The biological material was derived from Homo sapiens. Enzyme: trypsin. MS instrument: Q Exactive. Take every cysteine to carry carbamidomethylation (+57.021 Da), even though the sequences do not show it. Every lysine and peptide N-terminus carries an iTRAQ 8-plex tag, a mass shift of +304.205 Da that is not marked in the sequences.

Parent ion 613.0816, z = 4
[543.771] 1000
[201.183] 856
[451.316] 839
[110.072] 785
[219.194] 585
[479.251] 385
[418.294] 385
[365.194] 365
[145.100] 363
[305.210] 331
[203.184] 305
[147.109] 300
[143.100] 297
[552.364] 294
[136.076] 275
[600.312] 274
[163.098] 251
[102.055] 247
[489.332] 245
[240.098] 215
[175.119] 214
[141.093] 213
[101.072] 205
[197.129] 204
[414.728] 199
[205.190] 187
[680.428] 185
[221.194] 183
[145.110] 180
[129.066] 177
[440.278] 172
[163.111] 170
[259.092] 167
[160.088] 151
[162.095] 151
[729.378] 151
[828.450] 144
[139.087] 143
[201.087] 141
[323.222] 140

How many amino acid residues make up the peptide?
16 amino acid residues.

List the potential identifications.
HSQ[Deamidated]AVEELAEQLEQTK (0.95)

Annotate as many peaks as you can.
- Imm-Q, 101.072
- Imm-E, 102.055
- Imm-H, 110.072
- cleaved tag, 305.210
- b4++, 365.194
- b5++, 414.728
- y1, 451.316
- b6++, 479.251
- b7++, 543.771
- y2, 552.364
- b8++, 600.312
- y3, 680.428
- b4, 729.378
- b5, 828.450

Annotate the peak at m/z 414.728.
The signal at m/z 414.728 is annotated b5++: the first 5 residues (HSQAV), charge 2+.

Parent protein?
Myosin-9 (MYH9, P35579), residues 1194 to 1209.

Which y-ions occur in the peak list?
y1, y2 and y3.